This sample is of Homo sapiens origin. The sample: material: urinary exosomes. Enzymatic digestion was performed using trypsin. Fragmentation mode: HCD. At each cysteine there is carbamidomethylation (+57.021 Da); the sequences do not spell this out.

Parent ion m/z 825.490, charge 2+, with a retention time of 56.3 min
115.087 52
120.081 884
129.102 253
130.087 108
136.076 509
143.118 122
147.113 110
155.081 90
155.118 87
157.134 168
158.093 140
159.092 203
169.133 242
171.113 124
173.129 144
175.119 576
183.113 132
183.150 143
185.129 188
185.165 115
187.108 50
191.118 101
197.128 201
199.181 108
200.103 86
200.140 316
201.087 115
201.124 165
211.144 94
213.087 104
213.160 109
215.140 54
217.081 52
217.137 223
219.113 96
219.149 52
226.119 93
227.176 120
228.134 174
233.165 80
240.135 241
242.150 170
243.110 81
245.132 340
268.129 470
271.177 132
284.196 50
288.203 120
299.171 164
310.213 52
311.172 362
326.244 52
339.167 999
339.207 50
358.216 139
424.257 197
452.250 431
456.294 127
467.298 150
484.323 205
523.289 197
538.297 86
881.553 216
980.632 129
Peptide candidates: {"(pyro)-QGVALAFVGLQVPVLR": "99%"}
Mods: cyclisation to pyroglutamate on the N-terminus | Molecular formula: C78H128N20O19 | Explained intensity: 66% | Bonds covered: 9 of 15 | Protein's organism: Homo sapiens | Measured neutral mass: 1648.965 Da | Order not fixed by the main ion series: Q1-V3, G9-V12, P13-V14
Peaks accounted for:
120.081  F immonium
143.118  int(VA-CO)
157.134  int(AL-CO)
158.093  y1-NH3
169.133  int(VP-CO)
171.113  int(VA)
175.119  y1
185.129  int(AL)
185.165  int(VL-CO)
191.118  int(AF-CO)
197.128  int(VP)
200.140  int(QV-CO)
213.160  int(VL)
219.113  int(AF)
228.134  int(QV)
240.135  a3
242.150  int(LQ)
268.129  b3
271.177  y2-NH3
284.196  int(VAL)
288.203  y2
299.171  int(GLQ)
310.213  int(PVL)
311.172  a4
339.167  b4
424.257  a5
452.250  b5
467.298  y4-NH3
484.323  y4
523.289  b6
881.553  y8
980.632  y9